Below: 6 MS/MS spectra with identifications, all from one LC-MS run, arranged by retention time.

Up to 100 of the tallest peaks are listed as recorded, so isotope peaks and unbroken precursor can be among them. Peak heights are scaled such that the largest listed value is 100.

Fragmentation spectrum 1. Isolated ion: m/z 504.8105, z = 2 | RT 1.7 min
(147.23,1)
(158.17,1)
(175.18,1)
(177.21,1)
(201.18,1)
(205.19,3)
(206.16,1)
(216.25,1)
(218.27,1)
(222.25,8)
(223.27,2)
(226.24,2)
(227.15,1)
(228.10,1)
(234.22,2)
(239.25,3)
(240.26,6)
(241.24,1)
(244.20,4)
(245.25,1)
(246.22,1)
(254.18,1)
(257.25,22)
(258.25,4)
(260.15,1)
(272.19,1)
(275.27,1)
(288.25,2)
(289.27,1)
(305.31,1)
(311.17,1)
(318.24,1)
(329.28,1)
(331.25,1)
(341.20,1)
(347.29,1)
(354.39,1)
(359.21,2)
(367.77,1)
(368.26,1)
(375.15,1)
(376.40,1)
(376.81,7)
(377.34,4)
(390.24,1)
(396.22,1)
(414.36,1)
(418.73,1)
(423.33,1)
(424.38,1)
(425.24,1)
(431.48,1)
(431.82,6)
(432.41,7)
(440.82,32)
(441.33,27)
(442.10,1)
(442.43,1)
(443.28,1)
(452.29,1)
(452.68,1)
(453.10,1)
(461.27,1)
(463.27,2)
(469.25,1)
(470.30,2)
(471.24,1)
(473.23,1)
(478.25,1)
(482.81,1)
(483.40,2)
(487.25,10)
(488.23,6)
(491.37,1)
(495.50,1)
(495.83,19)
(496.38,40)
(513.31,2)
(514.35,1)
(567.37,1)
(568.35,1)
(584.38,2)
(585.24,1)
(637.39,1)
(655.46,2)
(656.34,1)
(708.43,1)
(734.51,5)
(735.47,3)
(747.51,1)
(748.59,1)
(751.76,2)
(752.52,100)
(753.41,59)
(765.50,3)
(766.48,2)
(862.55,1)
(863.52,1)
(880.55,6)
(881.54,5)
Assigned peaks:
244.20  y2 +PK
752.52  y8
376.81  y8++
880.55  y9 +K
440.82  y9++
257.25  b2 +KK
765.50  b8
734.51  y8-H2O
239.25  b2-H2O
240.26  b2-NH3
495.83  prec-H2O++
753.41  y8 isotope
Match: KKPAAAPTPK [very strong]

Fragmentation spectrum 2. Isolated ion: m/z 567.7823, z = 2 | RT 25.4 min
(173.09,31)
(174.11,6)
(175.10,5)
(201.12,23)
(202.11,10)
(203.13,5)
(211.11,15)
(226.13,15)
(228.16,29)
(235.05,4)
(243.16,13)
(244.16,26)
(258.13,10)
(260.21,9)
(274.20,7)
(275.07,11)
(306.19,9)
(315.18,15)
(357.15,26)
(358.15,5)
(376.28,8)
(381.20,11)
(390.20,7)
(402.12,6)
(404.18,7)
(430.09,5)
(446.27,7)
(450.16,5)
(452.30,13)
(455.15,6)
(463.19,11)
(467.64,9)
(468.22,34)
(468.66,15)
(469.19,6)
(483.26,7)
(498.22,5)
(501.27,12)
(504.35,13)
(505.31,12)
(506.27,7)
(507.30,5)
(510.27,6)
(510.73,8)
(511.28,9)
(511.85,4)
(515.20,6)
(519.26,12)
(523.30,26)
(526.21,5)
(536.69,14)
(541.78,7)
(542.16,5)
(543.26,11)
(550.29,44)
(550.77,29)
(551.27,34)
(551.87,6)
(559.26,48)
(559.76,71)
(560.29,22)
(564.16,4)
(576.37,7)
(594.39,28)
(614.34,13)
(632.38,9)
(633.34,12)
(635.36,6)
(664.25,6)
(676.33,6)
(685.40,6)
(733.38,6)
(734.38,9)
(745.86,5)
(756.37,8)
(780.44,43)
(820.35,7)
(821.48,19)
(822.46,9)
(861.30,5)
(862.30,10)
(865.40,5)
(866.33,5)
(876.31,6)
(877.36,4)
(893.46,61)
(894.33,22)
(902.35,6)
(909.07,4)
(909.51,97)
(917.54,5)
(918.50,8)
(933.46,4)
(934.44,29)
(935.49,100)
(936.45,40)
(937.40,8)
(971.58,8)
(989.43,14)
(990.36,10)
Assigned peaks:
260.21  y2 +IK
504.35  y4 +ED
632.38  y5 +Q
733.38  y6 +T
820.35  y7 +S
934.44  y8 +N
468.22  y8++
201.12  b2 +SI
315.18  b3 +N
402.12  b4 +S
243.16  y2-NH3
357.15  y3-H2O
173.09  a2
614.34  b6-NH3 or y5-H2O
559.26  prec-H2O++
559.76  prec-NH3++
Match: SINSTQEDIK [strong]

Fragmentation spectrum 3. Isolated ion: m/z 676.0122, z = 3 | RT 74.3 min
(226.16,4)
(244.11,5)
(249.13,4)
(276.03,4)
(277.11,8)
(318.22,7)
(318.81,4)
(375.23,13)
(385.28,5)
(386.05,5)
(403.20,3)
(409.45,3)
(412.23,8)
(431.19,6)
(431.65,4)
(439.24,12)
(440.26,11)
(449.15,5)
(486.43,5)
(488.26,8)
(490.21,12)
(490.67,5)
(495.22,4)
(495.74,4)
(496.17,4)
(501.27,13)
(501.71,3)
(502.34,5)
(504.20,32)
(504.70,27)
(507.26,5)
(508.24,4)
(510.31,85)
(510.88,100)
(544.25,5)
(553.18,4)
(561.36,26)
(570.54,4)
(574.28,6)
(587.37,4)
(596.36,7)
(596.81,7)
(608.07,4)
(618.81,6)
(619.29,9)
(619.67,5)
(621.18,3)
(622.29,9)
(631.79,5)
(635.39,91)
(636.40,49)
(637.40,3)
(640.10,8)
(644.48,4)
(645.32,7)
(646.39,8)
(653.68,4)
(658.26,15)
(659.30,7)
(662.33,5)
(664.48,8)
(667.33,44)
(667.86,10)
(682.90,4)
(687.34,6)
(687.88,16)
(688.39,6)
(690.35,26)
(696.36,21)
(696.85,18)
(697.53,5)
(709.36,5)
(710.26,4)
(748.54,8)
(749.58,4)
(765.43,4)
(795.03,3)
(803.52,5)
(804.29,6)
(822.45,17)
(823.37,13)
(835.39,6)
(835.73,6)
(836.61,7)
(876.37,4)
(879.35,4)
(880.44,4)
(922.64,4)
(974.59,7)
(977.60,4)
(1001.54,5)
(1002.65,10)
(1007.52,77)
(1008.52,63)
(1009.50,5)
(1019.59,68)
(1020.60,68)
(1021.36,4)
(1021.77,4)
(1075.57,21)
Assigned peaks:
439.24  y3 +YTR
635.39  y5 +PV
748.54  y6 +L
1019.59  y9 +PSS
510.31  y9++
507.26  b5
622.29  b6 +D
709.36  b7 +S
822.45  b8 +L
1007.52  b10 +GQ
504.20  b10++
596.36  b12++ +PS
640.10  b13++ +S
696.36  b14++ +L
501.27  y9-H2O++
490.21  b5-NH3
636.40  y5 isotope
749.58  y6 isotope
1008.52  b10 isotope
Match: NAHAIDSLGQPSSLPVYTR [very strong]

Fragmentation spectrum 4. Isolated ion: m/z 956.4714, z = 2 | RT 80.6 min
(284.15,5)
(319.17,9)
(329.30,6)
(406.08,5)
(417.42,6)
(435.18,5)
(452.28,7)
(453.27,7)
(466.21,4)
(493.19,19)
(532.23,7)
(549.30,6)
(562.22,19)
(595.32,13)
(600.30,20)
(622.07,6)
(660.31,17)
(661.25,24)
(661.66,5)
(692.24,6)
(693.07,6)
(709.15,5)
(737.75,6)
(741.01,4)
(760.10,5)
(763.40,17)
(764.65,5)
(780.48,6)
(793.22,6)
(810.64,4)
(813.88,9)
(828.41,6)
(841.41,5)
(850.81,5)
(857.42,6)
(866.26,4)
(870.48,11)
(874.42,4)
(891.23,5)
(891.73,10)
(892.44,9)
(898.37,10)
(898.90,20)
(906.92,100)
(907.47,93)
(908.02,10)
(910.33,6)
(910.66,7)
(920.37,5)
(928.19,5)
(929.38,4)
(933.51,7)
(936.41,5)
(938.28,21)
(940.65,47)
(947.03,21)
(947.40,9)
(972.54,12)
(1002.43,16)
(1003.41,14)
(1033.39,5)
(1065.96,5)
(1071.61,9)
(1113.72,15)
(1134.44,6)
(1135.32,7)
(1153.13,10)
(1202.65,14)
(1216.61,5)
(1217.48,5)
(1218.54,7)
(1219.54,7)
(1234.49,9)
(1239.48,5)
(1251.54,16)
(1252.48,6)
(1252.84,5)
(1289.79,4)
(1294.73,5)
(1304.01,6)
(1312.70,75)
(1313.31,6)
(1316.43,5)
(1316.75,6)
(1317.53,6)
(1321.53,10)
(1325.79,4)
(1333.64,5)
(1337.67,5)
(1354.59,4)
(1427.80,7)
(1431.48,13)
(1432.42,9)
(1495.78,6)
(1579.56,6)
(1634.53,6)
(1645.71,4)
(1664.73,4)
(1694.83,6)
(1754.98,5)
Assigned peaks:
417.42  y4
940.65  y9
1071.61  y10 +M
1312.70  y13 +PGS
1427.80  y14 +D
906.92  y18++
600.30  b6
841.41  b9 +PGS
972.54  b10 +M
1495.78  b15
1694.83  b17 +AQ
329.30  y3-NH3
1294.73  y13-H2O
947.40  prec-H2O++
Match: VAEANDPGSMPDVLVAQAK [strong]

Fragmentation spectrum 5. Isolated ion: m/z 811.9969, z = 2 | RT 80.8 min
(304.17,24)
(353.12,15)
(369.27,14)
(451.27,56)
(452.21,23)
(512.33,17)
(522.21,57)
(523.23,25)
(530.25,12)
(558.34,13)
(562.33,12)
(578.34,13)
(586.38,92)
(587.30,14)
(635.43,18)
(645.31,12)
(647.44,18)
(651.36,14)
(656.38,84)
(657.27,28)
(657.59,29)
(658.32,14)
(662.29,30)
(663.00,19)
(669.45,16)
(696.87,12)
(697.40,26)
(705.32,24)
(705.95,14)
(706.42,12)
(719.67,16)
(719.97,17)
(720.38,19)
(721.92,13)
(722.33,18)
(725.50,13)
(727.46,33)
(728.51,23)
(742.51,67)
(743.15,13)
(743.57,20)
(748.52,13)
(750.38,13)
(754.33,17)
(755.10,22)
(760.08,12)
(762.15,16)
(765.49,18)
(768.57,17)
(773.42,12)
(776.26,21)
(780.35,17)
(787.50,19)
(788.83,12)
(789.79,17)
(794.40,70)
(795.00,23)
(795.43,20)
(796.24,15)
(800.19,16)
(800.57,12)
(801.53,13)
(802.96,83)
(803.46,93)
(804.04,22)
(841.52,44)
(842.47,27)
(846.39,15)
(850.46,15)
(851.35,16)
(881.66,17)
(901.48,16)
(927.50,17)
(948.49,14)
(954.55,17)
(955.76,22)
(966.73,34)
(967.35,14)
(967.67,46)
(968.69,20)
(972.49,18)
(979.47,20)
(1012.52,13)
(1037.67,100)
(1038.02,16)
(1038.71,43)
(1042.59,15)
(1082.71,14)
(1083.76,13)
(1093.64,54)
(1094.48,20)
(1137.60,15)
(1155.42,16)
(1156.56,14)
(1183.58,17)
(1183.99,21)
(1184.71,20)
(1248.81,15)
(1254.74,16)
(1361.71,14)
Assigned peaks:
586.38  y5
742.51  y6 +R
841.52  y7 +V
954.55  y8 +L
1082.71  y9 +Q
1183.58  y10 +T
1254.74  y11 +A
369.27  b4
669.45  b7 +ATQ
881.66  b9 +LV
1037.67  b10 +R
651.36  b7-H2O
765.49  b8-NH3
802.96  prec-H2O++
587.30  y5 isotope
842.47  y7 isotope
Match: IAALATQLVRPLTQK [very strong]

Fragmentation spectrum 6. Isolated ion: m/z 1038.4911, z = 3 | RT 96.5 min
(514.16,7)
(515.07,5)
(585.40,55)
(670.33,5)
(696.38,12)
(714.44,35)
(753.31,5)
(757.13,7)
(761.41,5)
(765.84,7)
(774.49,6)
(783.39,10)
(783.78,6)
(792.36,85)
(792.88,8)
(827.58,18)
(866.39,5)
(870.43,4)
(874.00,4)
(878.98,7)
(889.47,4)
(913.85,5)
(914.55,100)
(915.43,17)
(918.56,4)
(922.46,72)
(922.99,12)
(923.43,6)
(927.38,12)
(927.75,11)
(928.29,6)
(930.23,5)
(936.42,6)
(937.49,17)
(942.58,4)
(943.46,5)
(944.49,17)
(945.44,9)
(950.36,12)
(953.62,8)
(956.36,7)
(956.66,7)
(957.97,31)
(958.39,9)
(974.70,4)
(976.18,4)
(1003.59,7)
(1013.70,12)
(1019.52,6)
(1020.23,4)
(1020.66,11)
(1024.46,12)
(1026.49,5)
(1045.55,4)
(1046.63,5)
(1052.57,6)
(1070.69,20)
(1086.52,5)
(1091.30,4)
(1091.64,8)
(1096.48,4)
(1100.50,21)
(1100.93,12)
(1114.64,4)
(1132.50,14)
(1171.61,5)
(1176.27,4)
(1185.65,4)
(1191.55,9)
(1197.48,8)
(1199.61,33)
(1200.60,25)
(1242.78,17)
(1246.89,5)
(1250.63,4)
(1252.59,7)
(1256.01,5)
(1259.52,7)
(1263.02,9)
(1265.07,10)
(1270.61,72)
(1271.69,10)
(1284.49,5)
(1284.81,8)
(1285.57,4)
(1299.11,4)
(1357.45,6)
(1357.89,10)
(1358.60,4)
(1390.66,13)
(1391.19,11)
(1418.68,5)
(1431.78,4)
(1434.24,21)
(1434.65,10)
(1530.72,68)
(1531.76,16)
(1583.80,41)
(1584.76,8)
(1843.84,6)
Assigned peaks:
585.40  y6
714.44  y7 +E
827.58  y8 +I
914.55  y9 +S
1013.70  y10 +V
1070.69  y11 +G
1185.65  y12 +D
1242.78  y13 +G
1357.89  y14 +D
1583.80  y16 +PE
792.36  y16++
874.00  y17++ +Y
1843.84  y18 +P
922.46  y18++
957.97  y19++ +A
1263.02  y24++
1390.66  y27++ +PSA
1434.24  y28++ +S
761.41  b8
889.47  b9 +K
1052.57  b10 +Y
1199.61  b11 +F
1270.61  b12 +A
1530.72  b14 +PY
878.98  b16++ +PE
936.42  b17++ +D
1100.50  b21++
1265.07  b24++ +SIE
696.38  y7-H2O
783.39  y16-H2O++
1252.59  b12-H2O
1091.64  b21-H2O++
1191.55  b23-H2O++
1024.46  a10
927.75  y27+++ or b17-H2O++
915.43  y9 isotope
1271.69  b12 isotope
1531.76  b14 isotope
1584.76  y16 isotope
Match: VFSPSAGDKYFAPYPEDGDGVSIEPLNGGK [very strong]

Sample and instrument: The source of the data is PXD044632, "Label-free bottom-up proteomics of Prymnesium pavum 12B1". Sample species: Prymnesium parvum. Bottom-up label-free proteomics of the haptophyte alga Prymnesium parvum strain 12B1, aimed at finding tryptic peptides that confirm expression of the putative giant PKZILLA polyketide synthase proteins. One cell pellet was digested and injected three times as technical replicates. Sample conditions: strain: 12B1; material: lyophilized cell pellet; extract: tryptic peptides (urea/SDS lysate). The digestion used trypsin. Note that the data were acquired on Orbitrap Fusion with CID fragmentation. The fragment scans are low resolution (about ±0.5 m/z).